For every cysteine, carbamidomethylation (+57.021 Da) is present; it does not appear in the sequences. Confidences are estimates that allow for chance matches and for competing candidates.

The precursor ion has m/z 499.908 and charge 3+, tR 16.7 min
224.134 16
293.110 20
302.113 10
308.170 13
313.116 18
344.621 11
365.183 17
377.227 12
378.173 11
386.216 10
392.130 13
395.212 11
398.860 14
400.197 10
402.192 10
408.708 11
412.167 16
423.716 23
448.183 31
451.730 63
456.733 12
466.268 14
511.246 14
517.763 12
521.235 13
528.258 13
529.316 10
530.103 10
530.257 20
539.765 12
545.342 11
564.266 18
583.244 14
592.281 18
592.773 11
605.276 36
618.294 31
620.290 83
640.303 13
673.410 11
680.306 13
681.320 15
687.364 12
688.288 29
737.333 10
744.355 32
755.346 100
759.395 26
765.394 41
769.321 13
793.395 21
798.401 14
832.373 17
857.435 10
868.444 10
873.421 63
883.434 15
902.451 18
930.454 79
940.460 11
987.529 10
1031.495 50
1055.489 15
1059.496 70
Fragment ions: y_3+ at 448.183; y_5+ at 618.294; y_6+ at 755.346; y_6++ at 378.173; y_7+ at 883.434; y_8+ at 940.460; y_9+ at 1055.489; y_9++ at 528.258; y_11++ at 592.281; y_2-H2O+ at 293.110; y_6-H2O+ at 737.333
Candidate: SGIGGADGKHGLHEY
Confidence in the match: confident, 99%
Elemental formula: C64H96N20O22
Intensity explained: 19%
Bonds covered: 7 of 14
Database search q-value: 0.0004
Protein match: Lactaldehyde dehydrogenase (aldA, P25553)
Organism: Escherichia coli
Precursor neutral mass: 1496.702 Da
Peptide ends: one end was not made by the enzyme

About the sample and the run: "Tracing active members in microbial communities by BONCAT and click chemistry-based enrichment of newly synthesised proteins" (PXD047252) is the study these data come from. The study's record names Saccharomyces cerevisiae and Escherichia coli str. K-12 substr. W3110. Experimental condition: extract: newly synthesised protein eluate (amino acid-blocked streptavidin beads). The proteins had been digested by trypsin. MS instrument: Bruker Daltonics timsTOF series.